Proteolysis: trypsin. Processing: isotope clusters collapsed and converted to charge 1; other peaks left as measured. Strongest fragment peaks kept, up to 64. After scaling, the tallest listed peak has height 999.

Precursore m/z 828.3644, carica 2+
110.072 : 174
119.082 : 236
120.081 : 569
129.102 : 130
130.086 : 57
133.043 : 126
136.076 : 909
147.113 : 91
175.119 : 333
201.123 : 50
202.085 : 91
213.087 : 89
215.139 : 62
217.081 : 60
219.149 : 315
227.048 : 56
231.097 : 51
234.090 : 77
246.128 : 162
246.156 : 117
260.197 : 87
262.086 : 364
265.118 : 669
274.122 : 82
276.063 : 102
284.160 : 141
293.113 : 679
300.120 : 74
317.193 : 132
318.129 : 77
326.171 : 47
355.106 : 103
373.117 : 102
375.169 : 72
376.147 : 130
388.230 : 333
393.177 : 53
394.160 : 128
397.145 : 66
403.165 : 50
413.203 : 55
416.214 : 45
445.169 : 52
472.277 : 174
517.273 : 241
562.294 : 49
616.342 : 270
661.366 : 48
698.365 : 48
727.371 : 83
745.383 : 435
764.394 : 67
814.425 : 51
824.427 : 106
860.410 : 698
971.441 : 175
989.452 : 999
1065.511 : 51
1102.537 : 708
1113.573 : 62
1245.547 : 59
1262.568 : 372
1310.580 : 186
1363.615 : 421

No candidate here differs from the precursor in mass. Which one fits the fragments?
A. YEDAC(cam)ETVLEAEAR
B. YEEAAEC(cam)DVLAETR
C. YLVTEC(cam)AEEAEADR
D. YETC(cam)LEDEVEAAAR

D: YETC(cam)LEDEVEAAAR. Tally of matched b and y ions: 4 for A, 3 for B, 1 for C and 14 for D.

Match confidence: 0.99
Matched peaks: 989.452 [y9] | 136.076 [imm(Y)] | 1102.537 [y10] | 860.410 [y8] | 293.113 [b2] | 265.118 [a2] | 745.383 [y7] | 1363.615 [y12] | 1262.568 [y11] | 262.086 [int. TC(cam)] | 175.119 [y1] | 388.230 [y4] | 616.342 [y6] | 517.273 [y5] | 971.441 [y9-H2O] | 246.128 [int. C(cam)L-CO] | 317.193 [y3] | 376.147 [b3-H2O] | 394.160 [b3] | 133.043 [imm(C(cam))] | 246.156 [y2] | 213.087 [int. ET-H2O] | 727.371 [y7-H2O] | 274.122 [int. C(cam)L] | 234.090 [int. TC(cam)-CO] | 375.169 [int. TC(cam)L] | 1245.547 [y11-NH3] | 231.097 [int. ET] | 403.165 [int. C(cam)LE]